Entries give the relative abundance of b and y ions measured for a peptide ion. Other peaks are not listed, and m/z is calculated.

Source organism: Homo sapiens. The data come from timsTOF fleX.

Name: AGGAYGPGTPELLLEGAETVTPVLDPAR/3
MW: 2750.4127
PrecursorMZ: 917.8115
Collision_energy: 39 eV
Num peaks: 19
343.209 387 y3+
420.188 508 b5+
458.236 588 y4+
477.209 862 b6+
571.320 379 y5+
574.262 387 b7+
634.846 427 y12++
670.388 637 y6+
732.331 725 b9+
767.441 999 y7+
784.420 741 y15++
868.489 814 y8+
958.427 459 b11+
967.557 588 y9+
1068.605 548 y10+
1071.510 427 b12+
1184.595 234 b13+
1197.647 532 y11+
1426.721 169 b15+

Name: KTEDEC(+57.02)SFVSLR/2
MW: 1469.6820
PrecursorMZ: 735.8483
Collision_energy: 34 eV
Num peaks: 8
230.150 944 b2+
474.219 999 b4+
708.404 659 y6+
868.435 582 y7+
997.477 659 y8+
1112.504 922 y9+
1241.547 483 y10+
1342.594 527 y11+

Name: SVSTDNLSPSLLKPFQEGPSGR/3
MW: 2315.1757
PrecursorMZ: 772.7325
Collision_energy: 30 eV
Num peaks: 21
274.140 336 b3+
375.187 494 b4+
473.247 535 y5+
490.214 362 b5+
551.786 464 y10++
602.289 306 y6+
604.257 229 b6+
664.870 504 y12++
717.341 714 b7+
730.348 662 y7+
756.912 989 y14++
800.428 571 y15++
804.373 459 b8+
856.970 469 y16++
913.992 408 y17++
922.475 301 b17++
971.505 520 y18++
974.469 290 y9+
1022.029 556 y19++
1065.545 999 y20++
1342.721 184 b13+

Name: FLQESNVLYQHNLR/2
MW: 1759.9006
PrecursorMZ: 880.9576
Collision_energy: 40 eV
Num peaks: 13
288.203 500 y2+
389.218 999 b3+
402.246 377 y3+
539.305 631 y4+
667.363 333 y5+
818.404 868 b7+
830.427 902 y6+
931.488 596 b8+
943.511 342 y7+
1042.579 298 y8+
1094.552 403 b9+
1222.610 202 b10+
1243.654 596 y10+

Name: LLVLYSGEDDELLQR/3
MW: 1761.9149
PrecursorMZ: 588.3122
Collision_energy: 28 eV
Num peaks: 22
303.178 948 y2+
326.244 235 b3+
416.262 601 y3+
439.328 357 b4+
444.725 989 y7++
529.346 816 y4+
581.273 714 y10++
602.391 122 b5+
658.388 581 y5+
662.804 999 y11++
689.423 550 b6+
719.346 652 y12++
746.445 489 b7+
768.881 979 y13++
773.415 204 y6+
875.487 367 b8+
888.442 918 y7+
1017.485 245 y8+
1074.506 571 y9+
1105.541 387 b10+
1234.584 438 b11+
1347.668 265 b12+

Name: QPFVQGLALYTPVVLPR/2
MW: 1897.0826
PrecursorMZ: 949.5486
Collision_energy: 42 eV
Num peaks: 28
226.119 48 b2+
272.172 350 y2+
373.187 247 b3+
385.256 516 y3+
472.255 349 b4+
484.324 231 y4+
583.393 40 y5+
600.314 282 b5+
657.336 139 b6+
680.445 923 y6+
770.420 343 b7+
781.493 854 y7+
841.457 377 b8+
944.556 999 y8+
954.541 258 b9+
1057.641 606 y9+
1117.604 89 b10+
1128.678 906 y10+
1218.652 91 b11+
1241.762 154 y11+
1298.783 457 y12+
1315.704 15 b12+
1414.773 29 b13+
1426.842 169 y13+
1513.841 23 b14+
1525.910 92 y14+
1626.925 28 b15+
1672.979 10 y15+

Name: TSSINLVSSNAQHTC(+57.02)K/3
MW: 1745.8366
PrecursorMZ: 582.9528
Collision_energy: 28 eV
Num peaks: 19
408.191 271 y3+
503.246 323 b5+
516.730 431 y9++
545.250 245 y4+
566.264 930 y10++
616.330 121 b6+
622.806 297 y11++
673.309 267 y5+
679.828 999 y12++
715.398 185 b7+
736.370 405 y13++
744.346 297 y6+
779.886 482 y14++
800.873 314 b15++
823.402 379 y15++
858.389 233 y7+
945.421 461 y8+
1032.453 134 y9+
1131.521 190 y10+

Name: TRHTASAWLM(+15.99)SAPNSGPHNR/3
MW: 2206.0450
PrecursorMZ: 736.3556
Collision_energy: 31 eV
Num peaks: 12
439.715 500 y8++
567.300 691 b5+
580.295 691 y5+
586.287 764 b10++
648.809 573 y12++
665.322 646 b12++
725.369 595 b7+
741.849 573 y13++
878.423 999 y8+
911.448 345 b8+
949.460 110 y9+
1036.492 411 y10+

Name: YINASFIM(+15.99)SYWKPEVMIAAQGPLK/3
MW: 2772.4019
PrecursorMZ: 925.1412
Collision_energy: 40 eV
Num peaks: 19
277.155 784 b2+
357.250 380 y3+
414.271 521 y4+
462.235 362 b4+
613.367 398 y6+
627.350 600 y12++
691.397 380 y13++
809.392 398 b13++
809.419 521 b7+
909.485 441 y16++
923.448 999 b15++
983.002 496 y17++
1027.597 172 y10+
1039.544 319 y18++
1113.078 325 y19++
1156.594 656 y20++
1249.135 625 y22++
1253.692 165 y12+
1381.787 337 y13+

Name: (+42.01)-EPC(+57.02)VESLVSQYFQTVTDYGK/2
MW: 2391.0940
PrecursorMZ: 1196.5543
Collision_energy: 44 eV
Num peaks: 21
204.134 572 y2+
367.198 659 y3+
482.225 659 y4+
528.212 211 b4+
583.272 953 y5+
657.255 268 b5+
682.341 752 y6+
744.287 417 b6+
783.388 999 y7+
857.371 283 b7+
911.447 324 y8+
956.439 793 b8+
1043.471 108 b9+
1058.515 211 y9+
1171.530 237 b10+
1221.579 278 y10+
1334.593 402 b11+
1349.637 381 y11+
1436.669 232 y12+
1481.662 221 b12+
1535.738 196 y13+

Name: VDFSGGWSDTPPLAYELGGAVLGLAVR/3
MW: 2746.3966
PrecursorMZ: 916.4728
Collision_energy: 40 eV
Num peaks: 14
515.330 785 y5+
628.414 999 y6+
727.482 470 y7+
749.325 367 b7+
798.520 376 y8+
836.357 435 b8+
855.541 461 y9+
912.562 359 y10+
951.384 273 b9+
956.531 222 y19++
1025.647 487 y11+
1052.432 282 b10+
1154.689 213 y12+
1430.659 213 b14+

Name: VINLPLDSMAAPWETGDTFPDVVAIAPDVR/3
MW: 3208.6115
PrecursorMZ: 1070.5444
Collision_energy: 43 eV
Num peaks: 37
274.187 261 y2+
327.203 247 b3+
440.287 159 b4+
486.267 219 y4+
557.304 999 y5+
576.325 752 y11++
649.859 328 y12++
650.424 272 b6+
670.388 318 y6+
700.383 314 y13++
741.425 597 y7+
765.451 201 b7+
786.407 215 y15++
836.931 236 y16++
840.494 166 y8+
852.483 176 b8+
901.452 212 y17++
939.562 166 y9+
983.523 117 b9+
1043.018 660 y19++
1054.560 99 b10+
1054.589 226 y10+
1078.537 35 y20++
1125.597 332 b11+
1151.642 410 y11+
1179.575 201 y22++
1222.650 117 b12+
1223.091 176 y23++
1280.605 35 y24++
1298.710 138 y12+
1385.673 201 y26++
1514.785 117 y14+
1537.772 39 b14+
1555.779 78 y29++
1571.806 35 y15+
1638.820 173 b15+
1672.854 42 y16+

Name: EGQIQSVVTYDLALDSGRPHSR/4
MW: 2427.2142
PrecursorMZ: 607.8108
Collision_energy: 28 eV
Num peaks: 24
315.130 145 b3+
355.196 317 y6++
398.712 479 y7++
399.210 286 y3+
428.214 224 b4+
456.226 224 y8++
496.263 103 y4+
512.768 682 y9++
548.286 789 y10++
556.273 152 b5+
604.828 438 y11++
643.305 344 b6+
662.342 531 y12++
742.373 420 b7+
743.873 455 y13++
794.397 999 y14++
796.417 203 y7+
841.441 444 b8+
843.932 565 y15++
893.466 203 y16++
936.982 334 y17++
942.489 238 b9+
1105.552 152 b10+
1220.579 224 b11+